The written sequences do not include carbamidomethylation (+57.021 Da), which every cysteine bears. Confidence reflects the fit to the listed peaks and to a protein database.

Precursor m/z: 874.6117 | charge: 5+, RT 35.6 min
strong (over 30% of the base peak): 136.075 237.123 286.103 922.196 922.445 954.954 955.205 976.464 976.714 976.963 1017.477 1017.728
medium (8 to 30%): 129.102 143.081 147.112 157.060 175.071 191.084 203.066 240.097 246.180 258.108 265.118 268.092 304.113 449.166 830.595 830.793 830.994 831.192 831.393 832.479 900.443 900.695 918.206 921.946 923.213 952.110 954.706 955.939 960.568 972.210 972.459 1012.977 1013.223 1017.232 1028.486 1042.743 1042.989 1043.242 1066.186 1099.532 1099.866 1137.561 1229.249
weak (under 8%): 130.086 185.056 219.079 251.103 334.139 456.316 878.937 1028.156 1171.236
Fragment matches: [(147.112, "y1"), (246.180, "y2"), (456.316, "y4"), (832.479, "y8"), (960.568, "y9"), (1028.156, "y26(3+)"), (1099.532, "y28(3+)"), (203.066, "b2"), (304.113, "b3"), (129.102, "y1-H2O"), (130.086, "y1-NH3"), (185.056, "b2-H2O"), (286.103, "b3-H2O"), (449.166, "b4-H2O"), (175.071, "a2"), (136.075, "immonium Y"), (1028.486, "y26(3+) M+1"), (1099.866, "y28(3+) M+1")]
Possible identities:
1. DSTYSMSSTLTLTKDEYERHNSYTCEATHKTSTSPIVK (confidence 60%)

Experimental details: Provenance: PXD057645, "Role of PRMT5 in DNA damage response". Organism(s): Homo sapiens. Sample details: treatment: untreated. Protein cleavage by trypsin. Fragment spectra were generated by HCD and measured on Orbitrap Exploris 240.